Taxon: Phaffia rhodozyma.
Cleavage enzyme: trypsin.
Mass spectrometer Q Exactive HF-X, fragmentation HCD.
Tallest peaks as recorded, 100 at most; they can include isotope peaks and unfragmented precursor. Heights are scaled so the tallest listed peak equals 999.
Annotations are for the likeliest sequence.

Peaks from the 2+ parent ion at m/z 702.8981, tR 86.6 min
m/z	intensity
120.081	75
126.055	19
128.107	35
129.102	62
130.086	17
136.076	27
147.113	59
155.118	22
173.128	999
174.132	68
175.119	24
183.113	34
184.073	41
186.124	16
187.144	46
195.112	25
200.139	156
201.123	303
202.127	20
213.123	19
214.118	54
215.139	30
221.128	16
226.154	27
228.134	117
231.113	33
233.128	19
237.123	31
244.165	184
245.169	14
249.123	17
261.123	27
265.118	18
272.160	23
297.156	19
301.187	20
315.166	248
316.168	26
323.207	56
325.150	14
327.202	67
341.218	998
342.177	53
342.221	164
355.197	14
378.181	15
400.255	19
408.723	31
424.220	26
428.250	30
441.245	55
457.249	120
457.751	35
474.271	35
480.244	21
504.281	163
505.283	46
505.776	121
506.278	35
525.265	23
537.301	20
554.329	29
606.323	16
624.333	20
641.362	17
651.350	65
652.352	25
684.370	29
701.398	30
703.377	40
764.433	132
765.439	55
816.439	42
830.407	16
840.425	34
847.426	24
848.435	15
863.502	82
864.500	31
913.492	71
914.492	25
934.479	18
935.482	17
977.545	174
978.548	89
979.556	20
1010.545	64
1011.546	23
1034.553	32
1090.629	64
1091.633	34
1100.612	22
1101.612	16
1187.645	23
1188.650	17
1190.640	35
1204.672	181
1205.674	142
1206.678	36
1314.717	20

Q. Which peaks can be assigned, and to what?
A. a2 173.128, y3 341.218, b2 201.123, b3 315.166, y2 244.165, y10 1204.672, y8 977.545, y3 isotope 342.221, y4 504.281, internal-NL-CO 200.139, y10 isotope 1205.674, y6 764.433, internal-NL 228.134, y8 isotope 978.548, y7 863.502, imm F 120.081, a2 isotope 174.132, internal-VNL 327.202, y5 651.350, y9 1090.629, y1-H2O 129.102, y1 147.113, y3-H2O 323.207, internal-VNLN 441.245, y6 isotope 765.439, internal-VN 214.118, internal-NLN 342.177, y4 isotope 505.283, y10 2nd isotope 1206.678, internal-NVLF 474.271, y9 isotope 1091.633, b2-H2O 183.113, y7 isotope 864.500, b4 428.250, internal-YP 261.123, y2-H2O 226.154, imm Y 136.076, b3 isotope 316.168, internal-LFY 424.220, internal-PP 195.112, y5 isotope 652.352, y10-NH3 1187.645, b5-NH3 525.265, y8 2nd isotope 979.556, y9-NH3²⁺ 537.301, b2 isotope 202.127, b6-NH3 624.333, internal-YP-CO 233.128, b3-H2O 297.156, a4 400.255, y1-NH3 130.086, y10-NH3 isotope 1188.650, b6 641.362, internal-VN-CO 186.124, y2 isotope 245.169

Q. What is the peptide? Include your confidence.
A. TVNLNVLFYPPK
Confidence in the match: confident, 99%
Other possibilities: n/a

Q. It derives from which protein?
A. Dipeptidyl aminopeptidase (A0A0F7SLK7), residues 417 to 428.

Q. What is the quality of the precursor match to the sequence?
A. Error in ppm: +0.3 (calculated m/z 702.8979).